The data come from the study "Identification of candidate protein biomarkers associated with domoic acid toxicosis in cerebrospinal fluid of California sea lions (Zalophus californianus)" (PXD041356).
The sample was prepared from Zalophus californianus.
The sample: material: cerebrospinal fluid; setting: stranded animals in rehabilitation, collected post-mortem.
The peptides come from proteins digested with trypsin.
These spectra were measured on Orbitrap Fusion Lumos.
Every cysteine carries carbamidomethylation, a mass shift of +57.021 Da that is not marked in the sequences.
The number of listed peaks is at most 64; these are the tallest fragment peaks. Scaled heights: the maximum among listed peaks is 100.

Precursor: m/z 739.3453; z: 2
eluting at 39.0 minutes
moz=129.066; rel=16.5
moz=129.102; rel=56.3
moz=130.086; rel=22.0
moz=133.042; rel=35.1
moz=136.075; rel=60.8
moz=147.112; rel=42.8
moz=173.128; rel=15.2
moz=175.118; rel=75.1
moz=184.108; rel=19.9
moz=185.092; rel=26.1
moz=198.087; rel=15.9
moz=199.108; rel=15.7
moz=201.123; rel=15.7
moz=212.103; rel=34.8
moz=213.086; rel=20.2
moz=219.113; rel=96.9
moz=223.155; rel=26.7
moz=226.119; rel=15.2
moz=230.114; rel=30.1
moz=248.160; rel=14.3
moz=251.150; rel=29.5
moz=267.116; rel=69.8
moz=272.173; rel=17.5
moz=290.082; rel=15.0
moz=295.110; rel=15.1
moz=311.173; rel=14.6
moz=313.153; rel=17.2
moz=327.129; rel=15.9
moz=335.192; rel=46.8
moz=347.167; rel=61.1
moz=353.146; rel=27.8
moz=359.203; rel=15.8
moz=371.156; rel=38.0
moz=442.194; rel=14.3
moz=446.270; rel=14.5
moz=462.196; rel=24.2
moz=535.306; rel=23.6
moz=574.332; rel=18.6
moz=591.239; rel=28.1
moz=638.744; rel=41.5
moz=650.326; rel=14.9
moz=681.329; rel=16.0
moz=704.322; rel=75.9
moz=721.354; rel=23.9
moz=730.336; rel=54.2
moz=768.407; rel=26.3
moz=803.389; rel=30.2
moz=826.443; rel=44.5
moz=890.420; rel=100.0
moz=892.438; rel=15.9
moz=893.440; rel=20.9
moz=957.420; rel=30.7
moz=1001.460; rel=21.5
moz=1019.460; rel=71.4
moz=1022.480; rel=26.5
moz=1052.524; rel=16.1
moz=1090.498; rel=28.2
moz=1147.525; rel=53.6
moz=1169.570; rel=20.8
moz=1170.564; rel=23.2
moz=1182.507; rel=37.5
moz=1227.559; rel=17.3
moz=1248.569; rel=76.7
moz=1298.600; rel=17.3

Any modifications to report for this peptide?
No, there is none to report.

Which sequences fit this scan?
QTTGAESVLEDGDR
Confidence in the match: confident, 99%

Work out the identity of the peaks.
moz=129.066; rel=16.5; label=internal GA
moz=129.102; rel=56.3; label=?
moz=130.086; rel=22.0; label=?
moz=133.042; rel=35.1; label=?
moz=136.075; rel=60.8; label=?
moz=147.112; rel=42.8; label=?
moz=173.128; rel=15.2; label=?
moz=175.118; rel=75.1; label=y1
moz=184.108; rel=19.9; label=?
moz=185.092; rel=26.1; label=?
moz=198.087; rel=15.9; label=?
moz=199.108; rel=15.7; label=?
moz=201.123; rel=15.7; label=?
moz=212.103; rel=34.8; label=b2-18
moz=213.086; rel=20.2; label=b2-17
moz=219.113; rel=96.9; label=?
moz=223.155; rel=26.7; label=?
moz=226.119; rel=15.2; label=?
moz=230.114; rel=30.1; label=b2
moz=248.160; rel=14.3; label=?
moz=251.150; rel=29.5; label=?
moz=267.116; rel=69.8; label=?
moz=272.173; rel=17.5; label=?
moz=290.082; rel=15.0; label=?
moz=295.110; rel=15.1; label=?
moz=311.173; rel=14.6; label=?
moz=313.153; rel=17.2; label=b3-18
moz=327.129; rel=15.9; label=?
moz=335.192; rel=46.8; label=?
moz=347.167; rel=61.1; label=y3
moz=353.146; rel=27.8; label=?
moz=359.203; rel=15.8; label=?
moz=371.156; rel=38.0; label=b4-17
moz=442.194; rel=14.3; label=b5-17
moz=446.270; rel=14.5; label=?
moz=462.196; rel=24.2; label=y4
moz=535.306; rel=23.6; label=?
moz=574.332; rel=18.6; label=?
moz=591.239; rel=28.1; label=y5
moz=638.744; rel=41.5; label=?
moz=650.326; rel=14.9; label=?
moz=681.329; rel=16.0; label=?
moz=704.322; rel=75.9; label=y6
moz=721.354; rel=23.9; label=?
moz=730.336; rel=54.2; label=parent-18^2
moz=768.407; rel=26.3; label=?
moz=803.389; rel=30.2; label=y7
moz=826.443; rel=44.5; label=?
moz=890.420; rel=100.0; label=y8
moz=892.438; rel=15.9; label=?
moz=893.440; rel=20.9; label=?
moz=957.420; rel=30.7; label=?
moz=1001.460; rel=21.5; label=y9-18
moz=1019.460; rel=71.4; label=y9
moz=1022.480; rel=26.5; label=?
moz=1052.524; rel=16.1; label=?
moz=1090.498; rel=28.2; label=y10
moz=1147.525; rel=53.6; label=y11
moz=1169.570; rel=20.8; label=?
moz=1170.564; rel=23.2; label=?
moz=1182.507; rel=37.5; label=?
moz=1227.559; rel=17.3; label=?
moz=1248.569; rel=76.7; label=y12
moz=1298.600; rel=17.3; label=?

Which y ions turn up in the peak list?
y1, y3, y4, y5, y6, y7, y8, y9, y10, y11 and y12.

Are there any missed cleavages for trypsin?
No missed sites.

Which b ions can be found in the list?
b2.